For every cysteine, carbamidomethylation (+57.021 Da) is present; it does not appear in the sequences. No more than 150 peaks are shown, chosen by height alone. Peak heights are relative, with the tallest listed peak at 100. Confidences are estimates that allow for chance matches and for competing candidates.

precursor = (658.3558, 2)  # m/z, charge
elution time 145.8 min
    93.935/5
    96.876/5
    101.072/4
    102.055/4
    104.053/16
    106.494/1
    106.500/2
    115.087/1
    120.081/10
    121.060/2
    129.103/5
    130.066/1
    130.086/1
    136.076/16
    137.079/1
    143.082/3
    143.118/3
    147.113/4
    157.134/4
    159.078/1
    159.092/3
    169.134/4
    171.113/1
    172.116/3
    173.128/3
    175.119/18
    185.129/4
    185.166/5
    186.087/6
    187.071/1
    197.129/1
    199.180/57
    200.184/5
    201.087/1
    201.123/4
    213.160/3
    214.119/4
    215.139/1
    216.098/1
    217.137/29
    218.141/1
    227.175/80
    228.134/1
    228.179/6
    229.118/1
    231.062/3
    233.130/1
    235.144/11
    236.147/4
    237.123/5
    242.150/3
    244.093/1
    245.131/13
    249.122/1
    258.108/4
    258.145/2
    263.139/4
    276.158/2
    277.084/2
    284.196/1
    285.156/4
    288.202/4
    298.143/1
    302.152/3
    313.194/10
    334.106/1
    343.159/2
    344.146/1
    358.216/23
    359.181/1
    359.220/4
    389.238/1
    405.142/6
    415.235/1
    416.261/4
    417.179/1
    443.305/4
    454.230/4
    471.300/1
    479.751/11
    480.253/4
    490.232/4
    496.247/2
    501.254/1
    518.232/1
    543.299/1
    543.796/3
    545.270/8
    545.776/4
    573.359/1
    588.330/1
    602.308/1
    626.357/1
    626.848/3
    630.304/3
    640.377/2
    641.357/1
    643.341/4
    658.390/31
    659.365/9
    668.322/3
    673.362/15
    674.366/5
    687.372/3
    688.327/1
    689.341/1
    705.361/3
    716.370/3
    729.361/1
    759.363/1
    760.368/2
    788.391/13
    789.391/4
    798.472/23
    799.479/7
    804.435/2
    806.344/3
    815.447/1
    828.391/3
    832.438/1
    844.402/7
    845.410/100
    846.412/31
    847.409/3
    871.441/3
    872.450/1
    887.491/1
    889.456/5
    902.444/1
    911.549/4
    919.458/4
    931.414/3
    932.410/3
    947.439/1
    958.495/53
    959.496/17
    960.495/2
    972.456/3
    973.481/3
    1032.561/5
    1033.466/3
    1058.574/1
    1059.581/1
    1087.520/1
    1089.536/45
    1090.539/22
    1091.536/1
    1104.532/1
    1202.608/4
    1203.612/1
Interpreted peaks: 101.072 Imm-Q, 102.055 Imm-E, 104.053 Imm-M, 143.118 internal-LG-CO, 171.113 internal-LG, 175.119 y1, 199.180 a2, 200.184 a2 isotope, 216.098 internal-DQ-CO, 217.137 internal-LM-CO, 218.141 internal-LM-CO isotope, 227.175 b2, 228.179 b2 isotope, 242.150 internal-QI, 244.093 internal-DQ, 245.131 internal-LM, 258.108 internal-QE, 288.202 y2, 302.152 internal-MLG, 358.216 b3, 359.220 b3 isotope, 415.235 internal-LMLG, 416.261 y3, 417.179 internal-MLGD, 443.305 a4, 471.300 b4, 479.751 y8(2+), 480.253 y8(2+) isotope, 545.270 y9(2+), 545.776 y9(2+) isotope, 643.341 b6, 673.362 y5, 674.366 y5 isotope, 788.391 y6, 789.391 y6 isotope, 828.391 y7-NH3, 845.410 y7, 846.412 y7 isotope, 847.409 y7 2nd isotope, 958.495 y8, 959.496 y8 isotope, 960.495 y8 2nd isotope, 1089.536 y9, 1090.539 y9 isotope, 1091.536 y9 2nd isotope, 1202.608 y10, 1203.612 y10 isotope
ID: LLMLGDQEQIR
Confidence: secure
Also possible: none found
Formula: C56H98N16O18S | Theoretical neutral mass: 1314.6966 Da | Error: +0.4 ppm | Matched intensity: 65% | Bond coverage: 9 of 10 | Precursor neutral mass: 1314.697 Da

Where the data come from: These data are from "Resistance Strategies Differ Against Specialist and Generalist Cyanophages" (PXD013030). Peptides were produced with trypsin as the protease. Instrument = Q Exactive; fragmentation = HCD.